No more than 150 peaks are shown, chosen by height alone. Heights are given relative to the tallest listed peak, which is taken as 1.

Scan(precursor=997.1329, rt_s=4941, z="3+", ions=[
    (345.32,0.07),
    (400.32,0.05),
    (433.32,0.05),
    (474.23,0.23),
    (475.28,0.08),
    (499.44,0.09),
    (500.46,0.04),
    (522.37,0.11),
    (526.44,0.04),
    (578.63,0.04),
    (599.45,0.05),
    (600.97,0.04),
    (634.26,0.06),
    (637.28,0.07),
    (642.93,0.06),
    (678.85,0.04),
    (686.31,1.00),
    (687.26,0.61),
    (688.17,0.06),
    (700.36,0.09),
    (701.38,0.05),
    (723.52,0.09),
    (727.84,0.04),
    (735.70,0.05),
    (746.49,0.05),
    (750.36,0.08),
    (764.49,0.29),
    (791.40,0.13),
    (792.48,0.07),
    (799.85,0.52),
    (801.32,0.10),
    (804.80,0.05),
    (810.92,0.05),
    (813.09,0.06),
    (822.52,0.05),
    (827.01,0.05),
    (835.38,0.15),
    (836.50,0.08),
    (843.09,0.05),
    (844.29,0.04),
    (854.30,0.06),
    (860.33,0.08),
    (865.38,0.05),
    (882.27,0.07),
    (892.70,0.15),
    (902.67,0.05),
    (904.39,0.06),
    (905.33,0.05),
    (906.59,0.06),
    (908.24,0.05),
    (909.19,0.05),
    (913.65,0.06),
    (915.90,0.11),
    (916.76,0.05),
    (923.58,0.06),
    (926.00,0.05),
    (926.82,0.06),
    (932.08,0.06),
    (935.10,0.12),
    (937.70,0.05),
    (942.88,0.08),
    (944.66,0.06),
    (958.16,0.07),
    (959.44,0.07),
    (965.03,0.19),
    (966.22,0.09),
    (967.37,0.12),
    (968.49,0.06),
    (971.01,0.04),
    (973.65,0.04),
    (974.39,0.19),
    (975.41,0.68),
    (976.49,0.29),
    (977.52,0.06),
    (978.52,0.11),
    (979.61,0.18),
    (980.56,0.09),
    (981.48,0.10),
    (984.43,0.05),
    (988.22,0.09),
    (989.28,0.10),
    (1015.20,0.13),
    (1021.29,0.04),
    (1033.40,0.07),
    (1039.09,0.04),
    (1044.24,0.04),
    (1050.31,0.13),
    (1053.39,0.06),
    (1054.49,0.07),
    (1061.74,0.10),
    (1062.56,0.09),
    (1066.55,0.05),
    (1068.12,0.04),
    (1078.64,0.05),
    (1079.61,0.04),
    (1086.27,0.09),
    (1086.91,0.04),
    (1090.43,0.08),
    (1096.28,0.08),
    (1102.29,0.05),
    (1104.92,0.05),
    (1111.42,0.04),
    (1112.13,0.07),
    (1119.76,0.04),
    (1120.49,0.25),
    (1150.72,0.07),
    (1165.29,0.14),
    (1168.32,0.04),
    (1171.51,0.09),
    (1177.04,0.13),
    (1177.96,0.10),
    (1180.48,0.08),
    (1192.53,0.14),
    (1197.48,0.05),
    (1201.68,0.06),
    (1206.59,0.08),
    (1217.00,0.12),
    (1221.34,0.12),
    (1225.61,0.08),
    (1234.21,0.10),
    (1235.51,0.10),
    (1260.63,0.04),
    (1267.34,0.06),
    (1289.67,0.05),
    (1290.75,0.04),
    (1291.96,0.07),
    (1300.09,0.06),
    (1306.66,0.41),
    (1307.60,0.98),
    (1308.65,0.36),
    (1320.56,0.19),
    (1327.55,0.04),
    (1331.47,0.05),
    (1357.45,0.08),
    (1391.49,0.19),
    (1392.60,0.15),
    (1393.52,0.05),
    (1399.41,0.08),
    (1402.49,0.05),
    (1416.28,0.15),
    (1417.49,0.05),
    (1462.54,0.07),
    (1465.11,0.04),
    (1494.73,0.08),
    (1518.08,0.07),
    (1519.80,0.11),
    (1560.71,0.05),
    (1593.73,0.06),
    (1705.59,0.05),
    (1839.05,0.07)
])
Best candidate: (+229.16)-LHGADTEDSEDQAANC(+125.05)LDLDFVTR
Estimated probability: 0.99
Calculated mass: 2988.3610 Da; Bonds covered: 12 of 23; Protein: Myb-binding protein 1A (Mybbp1a, Q7TPV4); Residues: 948-971; Organism: Mus musculus
Peak annotations:
m/z 1307.60: b21²⁺
m/z 799.85: b13²⁺
m/z 764.49: b12²⁺
m/z 1120.49: b18²⁺
m/z 1320.56: y10
m/z 1391.49: y11
m/z 835.38: b14²⁺
m/z 892.70: b15²⁺
m/z 1392.60: y11 iso1
m/z 1177.04: b19²⁺
m/z 522.37: y4
m/z 978.52: y8
m/z 700.36: b11²⁺
m/z 1357.45: b22²⁺
m/z 750.36: y6
m/z 1225.61: b20-H2O²⁺
m/z 1206.59: y9
m/z 637.28: y5
m/z 865.38: y7

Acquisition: The sample under study is from Mus musculus. The sample was digested using trypsin. Note that the data were acquired on LTQ Orbitrap Velos with CID fragmentation. The fragment scans are low resolution (about ±0.5 m/z).